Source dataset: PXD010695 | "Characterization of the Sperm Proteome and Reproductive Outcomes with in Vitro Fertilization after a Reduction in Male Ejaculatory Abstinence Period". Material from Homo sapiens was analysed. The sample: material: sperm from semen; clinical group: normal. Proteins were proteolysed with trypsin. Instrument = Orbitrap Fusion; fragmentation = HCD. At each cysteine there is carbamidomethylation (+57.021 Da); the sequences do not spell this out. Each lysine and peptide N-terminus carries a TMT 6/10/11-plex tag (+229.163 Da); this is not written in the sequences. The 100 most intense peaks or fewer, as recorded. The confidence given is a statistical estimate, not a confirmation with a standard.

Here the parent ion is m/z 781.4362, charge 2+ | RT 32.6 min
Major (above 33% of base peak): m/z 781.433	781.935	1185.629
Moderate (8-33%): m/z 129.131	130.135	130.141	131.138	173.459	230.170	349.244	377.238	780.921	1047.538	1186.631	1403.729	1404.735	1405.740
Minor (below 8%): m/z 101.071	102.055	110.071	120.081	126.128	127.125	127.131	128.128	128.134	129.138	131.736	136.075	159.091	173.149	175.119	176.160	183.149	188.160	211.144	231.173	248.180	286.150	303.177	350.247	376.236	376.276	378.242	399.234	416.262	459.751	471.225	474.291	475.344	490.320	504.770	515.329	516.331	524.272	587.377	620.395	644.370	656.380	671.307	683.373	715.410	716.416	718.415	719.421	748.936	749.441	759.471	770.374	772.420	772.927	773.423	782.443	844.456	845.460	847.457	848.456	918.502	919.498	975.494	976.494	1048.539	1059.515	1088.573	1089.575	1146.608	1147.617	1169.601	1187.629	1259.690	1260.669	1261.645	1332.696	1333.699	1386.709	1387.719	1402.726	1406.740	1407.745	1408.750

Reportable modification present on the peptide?
None.

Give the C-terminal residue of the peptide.
Arginine, i.e. R.

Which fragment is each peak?
101.071 Imm-Q | 102.055 Imm-E | 120.081 Imm-F | 126.128 reporter ion | 127.125 reporter ion | 127.131 reporter ion | 128.128 reporter ion | 128.134 reporter ion | 129.131 reporter ion | 129.138 reporter ion | 130.135 reporter ion | 130.141 reporter ion | 131.138 reporter ion | 175.119 y1 | 183.149 int(PL-28) | 211.144 int(PL) | 230.170 intact tag | 231.173 intact tag M+1 | 286.150 y2-17 | 303.177 y2 | 349.244 a1 | 350.247 a1 M+1 | 377.238 b1 | 378.242 b1 M+1 | 399.234 y3-17 | 416.262 y3 | 471.225 int(PLME) | 474.291 b2 | 515.329 y4 | 516.331 y4 M+1 | 587.377 b3 | 644.370 y5 | 671.307 int(PLMEAE) | 715.410 y6 | 716.416 y6 M+1 | 718.415 b4 | 719.421 b4 M+1 | 781.433 precursor^2 | 781.935 precursor^2 M+1 | 782.443 precursor^2 M+2 | 844.456 y7 | 845.460 y7 M+1 | 847.457 b5 | 848.456 b5 M+1 | 918.502 b6 | 919.498 b6 M+1 | 975.494 y8 | 976.494 y8 M+1 | 1047.538 b7 | 1048.539 b7 M+1 | 1088.573 y9 | 1089.575 y9 M+1 | 1146.608 b8 | 1147.617 b8 M+1 | 1185.629 y10 | 1186.631 y10 M+1 | 1187.629 y10 M+2 | 1259.690 b9

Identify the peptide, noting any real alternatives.
1) FPLMEAEVLQR, very strong, 99%

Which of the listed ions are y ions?
y1, y2, y3, y4, y5, y6, y7, y8, y9 and y10.